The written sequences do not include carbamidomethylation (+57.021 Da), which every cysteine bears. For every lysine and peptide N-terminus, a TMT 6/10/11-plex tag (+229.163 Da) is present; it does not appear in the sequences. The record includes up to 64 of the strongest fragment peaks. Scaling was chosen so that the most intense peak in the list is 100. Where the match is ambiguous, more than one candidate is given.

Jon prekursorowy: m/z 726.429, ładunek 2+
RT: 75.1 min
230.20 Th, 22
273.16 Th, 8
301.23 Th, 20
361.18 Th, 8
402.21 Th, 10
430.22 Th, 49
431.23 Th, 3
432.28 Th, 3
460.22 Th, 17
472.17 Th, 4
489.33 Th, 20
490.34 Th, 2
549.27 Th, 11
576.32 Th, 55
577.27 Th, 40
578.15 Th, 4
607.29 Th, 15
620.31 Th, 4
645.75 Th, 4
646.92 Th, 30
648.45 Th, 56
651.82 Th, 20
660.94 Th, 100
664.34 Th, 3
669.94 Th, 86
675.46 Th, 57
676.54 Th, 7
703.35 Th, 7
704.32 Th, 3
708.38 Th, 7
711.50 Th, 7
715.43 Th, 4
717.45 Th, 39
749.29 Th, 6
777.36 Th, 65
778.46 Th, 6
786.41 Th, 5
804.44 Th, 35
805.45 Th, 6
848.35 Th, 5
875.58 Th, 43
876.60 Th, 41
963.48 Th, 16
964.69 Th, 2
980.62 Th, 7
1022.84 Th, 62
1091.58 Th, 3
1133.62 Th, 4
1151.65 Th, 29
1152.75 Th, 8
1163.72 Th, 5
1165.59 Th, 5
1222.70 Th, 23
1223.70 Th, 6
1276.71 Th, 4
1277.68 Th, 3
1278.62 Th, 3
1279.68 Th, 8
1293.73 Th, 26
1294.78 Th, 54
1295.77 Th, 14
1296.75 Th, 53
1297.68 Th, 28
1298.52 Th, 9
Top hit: AFELSADLK (80%)
Neutral mass: 1450.843 Da
Fragment assignments: 273.16: a1, 301.23: b1, 430.22: b2-H2O, 489.33: y2, 490.34: y2 iso1, 549.27: a3, 576.32: y8(2+), 675.46: y4, 676.54: y4 iso1, 717.45: precursor-H2O(2+), 777.36: b5, 778.46: b5 iso1, 848.35: b6, 875.58: y6, 963.48: b7, 1133.62: y8-H2O, 1151.65: y8, 1152.75: y8 iso1

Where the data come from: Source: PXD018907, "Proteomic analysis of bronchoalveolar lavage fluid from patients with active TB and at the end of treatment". Taxon: Homo sapiens. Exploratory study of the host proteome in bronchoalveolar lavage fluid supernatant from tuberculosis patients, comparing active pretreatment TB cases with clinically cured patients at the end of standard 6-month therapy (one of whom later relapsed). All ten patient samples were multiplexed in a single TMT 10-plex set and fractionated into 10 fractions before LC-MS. Sample conditions: material: bronchoalveolar lavage fluid supernatant; mixed groups: active TB pretreatment and end of treatment in one TMT set; extract: albumin and IgG depleted, C18 StageTip fractionated peptides; fraction: fraction 3. Digestion protease: trypsin. Instrument: Orbitrap Fusion Lumos; fragmentation: CID. The fragment scans are low resolution (about ±0.5 m/z).